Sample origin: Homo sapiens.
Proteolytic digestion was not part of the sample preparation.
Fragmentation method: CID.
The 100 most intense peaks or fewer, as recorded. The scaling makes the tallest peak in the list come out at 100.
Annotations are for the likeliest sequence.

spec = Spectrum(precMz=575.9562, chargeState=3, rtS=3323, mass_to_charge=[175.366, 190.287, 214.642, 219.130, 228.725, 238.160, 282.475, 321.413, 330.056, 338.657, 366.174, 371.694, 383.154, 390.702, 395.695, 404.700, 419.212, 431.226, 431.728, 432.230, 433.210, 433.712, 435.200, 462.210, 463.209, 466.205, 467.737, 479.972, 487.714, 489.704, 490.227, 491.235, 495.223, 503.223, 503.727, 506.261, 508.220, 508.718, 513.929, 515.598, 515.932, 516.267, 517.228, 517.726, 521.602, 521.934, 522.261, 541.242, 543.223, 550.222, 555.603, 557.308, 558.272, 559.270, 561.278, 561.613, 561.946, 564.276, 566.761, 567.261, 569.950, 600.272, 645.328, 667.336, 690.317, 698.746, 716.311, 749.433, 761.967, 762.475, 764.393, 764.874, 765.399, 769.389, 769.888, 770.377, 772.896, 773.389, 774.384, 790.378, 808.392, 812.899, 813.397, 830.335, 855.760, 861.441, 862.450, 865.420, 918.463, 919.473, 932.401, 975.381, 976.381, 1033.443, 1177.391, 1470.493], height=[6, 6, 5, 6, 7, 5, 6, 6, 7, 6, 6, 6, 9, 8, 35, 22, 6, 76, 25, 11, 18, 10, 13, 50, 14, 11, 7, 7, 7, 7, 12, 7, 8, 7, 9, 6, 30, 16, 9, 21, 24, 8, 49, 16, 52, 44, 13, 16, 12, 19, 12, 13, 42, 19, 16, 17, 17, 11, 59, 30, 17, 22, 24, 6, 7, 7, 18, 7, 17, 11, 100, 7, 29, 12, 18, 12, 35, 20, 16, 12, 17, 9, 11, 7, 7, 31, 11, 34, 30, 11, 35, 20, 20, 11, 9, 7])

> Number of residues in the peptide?
Length: 15 residues.

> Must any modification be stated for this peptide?
No, there is none to report.

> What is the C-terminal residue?
Y, tyrosine.

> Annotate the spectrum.
y5: 667.336
y6: 764.393
y7: 861.441
y7(2+): 431.226
y8: 918.463
y13(2+): 769.389
y14(2+): 812.899
b5: 517.228
b6: 645.328
b7: 808.392
b7(2+): 404.700
b8: 865.420
b8(2+): 433.210
b14(2+): 772.896
b7-18: 790.378
b7-18(2+): 395.695
precursor-18(3+): 569.950
y7(2+) iso1: 431.728
y7(2+) iso2: 432.230
b8(2+) iso1: 433.712
y6 iso1: 765.399
y13(2+) iso1: 769.888
y14(2+) iso1: 813.397
y7 iso1: 862.450
y8 iso1: 919.473

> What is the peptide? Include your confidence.
1) TSGRDKYGPPVRTEY	99%

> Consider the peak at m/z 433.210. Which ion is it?
The signal at m/z 433.210 is annotated b8(2+): the first 8 residues (TSGRDKYG), charge 2+.